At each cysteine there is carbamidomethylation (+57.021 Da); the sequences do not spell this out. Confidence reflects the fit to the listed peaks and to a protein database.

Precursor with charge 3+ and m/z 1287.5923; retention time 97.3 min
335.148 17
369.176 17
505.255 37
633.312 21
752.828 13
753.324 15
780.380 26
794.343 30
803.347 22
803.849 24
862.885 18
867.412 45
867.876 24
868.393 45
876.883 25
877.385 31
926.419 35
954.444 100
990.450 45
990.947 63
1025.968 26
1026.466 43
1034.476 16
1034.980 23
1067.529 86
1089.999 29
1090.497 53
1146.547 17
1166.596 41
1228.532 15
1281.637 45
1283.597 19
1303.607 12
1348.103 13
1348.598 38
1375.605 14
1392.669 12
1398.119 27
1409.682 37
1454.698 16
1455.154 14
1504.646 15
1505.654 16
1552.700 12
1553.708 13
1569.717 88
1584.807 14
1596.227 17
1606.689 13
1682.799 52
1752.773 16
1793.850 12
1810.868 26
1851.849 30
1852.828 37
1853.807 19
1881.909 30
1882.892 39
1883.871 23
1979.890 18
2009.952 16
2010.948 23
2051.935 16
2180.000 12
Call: [+42.0106]-ASPASTNPAHDHFETFVQAQLCQDVLSSFQGLCR (confident, 99%)
Elemental formula: C166H250N48O55S2
Calculated monoisotopic mass: 3859.7683 Da
Precursor mass error: -3.4 ppm
Cleavages seen: 21 of 33
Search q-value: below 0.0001
Protein match: [F-actin]-monooxygenase MICAL1 (Mical1, Q8VDP3)
Protein positions: 2-35
Taxon: Mus musculus
Observed mass: 3859.755 Da
Annotated peaks:
mz,ion
335.148,y2
505.255,y4
633.312,y5
780.380,y6
867.412,y7
954.444,y8
1067.529,y9
1166.596,y10
1281.637,y11
1409.682,y12
1569.717,y13
1682.799,y14
1810.868,y15
1881.909,y16
2009.952,y17
369.176,b4
1228.532,b12
1375.605,b13
1504.646,b14
752.828,b14^2+
803.347,b15^2+
1752.773,b16
876.883,b16^2+
1851.849,b17
926.419,b17^2+
1979.890,b18
990.450,b18^2+
1025.968,b19^2+
1089.999,b20^2+
1146.547,b21^2+
1348.103,b24^2+
1392.669,y12-NH3
1552.700,y13-NH3
1793.850,y15-NH3
794.343,b15-H2O^2+
867.876,b16-H2O^2+
753.324,b14^2+ M+1
803.849,b15^2+ M+1
877.385,b16^2+ M+1
990.947,b18^2+ M+1
1026.466,b19^2+ M+1
1090.497,b20^2+ M+1
1348.598,b24^2+ M+1
1505.654,b14 M+1
1553.708,y13-NH3 M+1
2010.948,y17 M+1

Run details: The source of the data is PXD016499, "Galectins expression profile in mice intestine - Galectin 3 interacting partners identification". Sample organism: Mus musculus. Proteins were subjected to digestion with trypsin. Spectra were acquired by HCD fragmentation.